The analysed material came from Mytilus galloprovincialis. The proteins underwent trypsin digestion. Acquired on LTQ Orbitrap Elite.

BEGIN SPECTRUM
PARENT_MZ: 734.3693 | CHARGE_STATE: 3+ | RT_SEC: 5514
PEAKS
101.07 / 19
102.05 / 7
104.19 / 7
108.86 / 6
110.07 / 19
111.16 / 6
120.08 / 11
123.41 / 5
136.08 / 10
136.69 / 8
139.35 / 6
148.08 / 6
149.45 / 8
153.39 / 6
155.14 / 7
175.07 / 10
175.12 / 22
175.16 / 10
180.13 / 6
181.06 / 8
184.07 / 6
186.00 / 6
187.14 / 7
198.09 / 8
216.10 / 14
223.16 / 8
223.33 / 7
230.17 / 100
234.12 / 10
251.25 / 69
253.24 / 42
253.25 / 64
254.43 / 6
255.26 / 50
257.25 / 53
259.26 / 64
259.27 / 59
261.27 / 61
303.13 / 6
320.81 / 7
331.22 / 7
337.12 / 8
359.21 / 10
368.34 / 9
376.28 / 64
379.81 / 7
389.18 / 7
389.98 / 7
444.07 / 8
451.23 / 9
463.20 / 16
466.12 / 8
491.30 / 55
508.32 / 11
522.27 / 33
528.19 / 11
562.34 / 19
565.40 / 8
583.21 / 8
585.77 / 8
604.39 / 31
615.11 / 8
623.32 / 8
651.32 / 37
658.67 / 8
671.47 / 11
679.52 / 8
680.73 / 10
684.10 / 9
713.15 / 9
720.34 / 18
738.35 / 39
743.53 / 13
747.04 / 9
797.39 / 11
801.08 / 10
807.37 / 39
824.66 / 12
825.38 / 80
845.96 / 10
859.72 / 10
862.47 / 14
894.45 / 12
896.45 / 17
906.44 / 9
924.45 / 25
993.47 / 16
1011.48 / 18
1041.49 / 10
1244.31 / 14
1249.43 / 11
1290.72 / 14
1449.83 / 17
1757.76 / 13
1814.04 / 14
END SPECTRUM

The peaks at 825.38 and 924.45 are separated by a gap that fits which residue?
For a gap of 99.07, the match is valine (V), with residue mass 99.07.

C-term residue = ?
Lysine (K)

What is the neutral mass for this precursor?
Result 2200.086 Da; calc: (m/z − 1.00728) × 3.

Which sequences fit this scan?
[+229.1629]-EYESSVSSQQNEIDK[+229.1629]
Match probability: 0.99
Other candidates: -

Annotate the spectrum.
* 376.28 = y1 +K[+229.1629]
* 491.30 = y2 +D
* 604.39 = y3 +I
* 359.21 = b1 +[+229.1629]-E
* 522.27 = b2 +Y
* 651.32 = b3 +E
* 738.35 = b4 +S
* 825.38 = b5 +S
* 924.45 = b6 +V
* 1011.48 = b7 +S
* 720.34 = b4-H2O
* 807.37 = b5-H2O
* 906.44 = b6-H2O
* 993.47 = b7-H2O
* 331.22 = a1
* 623.32 = a3
* 797.39 = a5
* 896.45 = a6
* 303.13 = int SSQ
* 101.07 = immonium Q
* 102.05 = immonium E
* 136.08 = immonium Y
* 230.17 = intact tag

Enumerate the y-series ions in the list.
y1, y2 and y3.

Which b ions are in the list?
b1, b2, b3, b4, b5, b6 and b7.

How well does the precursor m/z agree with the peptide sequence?
The expected m/z is 734.3706, making the error -1.8 ppm.